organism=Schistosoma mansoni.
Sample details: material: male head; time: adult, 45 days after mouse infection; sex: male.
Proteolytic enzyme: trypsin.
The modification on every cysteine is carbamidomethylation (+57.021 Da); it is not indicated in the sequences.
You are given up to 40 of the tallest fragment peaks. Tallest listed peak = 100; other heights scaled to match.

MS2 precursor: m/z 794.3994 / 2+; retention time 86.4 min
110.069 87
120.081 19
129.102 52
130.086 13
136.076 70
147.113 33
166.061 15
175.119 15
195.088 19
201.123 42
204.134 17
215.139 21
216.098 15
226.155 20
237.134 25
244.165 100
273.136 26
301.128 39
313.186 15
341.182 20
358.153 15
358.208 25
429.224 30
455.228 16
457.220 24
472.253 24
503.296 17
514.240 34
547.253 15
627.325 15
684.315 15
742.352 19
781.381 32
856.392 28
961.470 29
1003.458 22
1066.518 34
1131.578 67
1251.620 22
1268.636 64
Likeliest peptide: GVYHGIDNFLNNPK [confident, 99%]
PTMs: none; Formula: C72H106N20O21; Theoretical neutral mass: 1586.7841 Da; From protein: Glutamate dehydrogenase (G4LYZ1); Stretches of unproven order: G1-Y3
Ions assigned: y2 = 244.165, imm H = 110.069, imm Y = 136.076, y10 = 1131.578, y11 = 1268.636, a2 = 129.102, int(YH) = 301.128, b5 = 514.240, y1 = 147.113, a4 = 429.224, y8 = 961.470, b8 = 856.392, int(YH-CO) = 273.136, y3 = 358.208, b4 = 457.220, y4 = 472.253, y11-NH3 = 1251.620, b9 = 1003.458, y3-NH3 = 341.182, y2-H2O = 226.155, int(HG) = 195.088, b7 = 742.352, imm F = 120.081, y4-NH3 = 455.228, int(YHG) = 358.153, b6 = 627.325, y1-NH3 = 130.086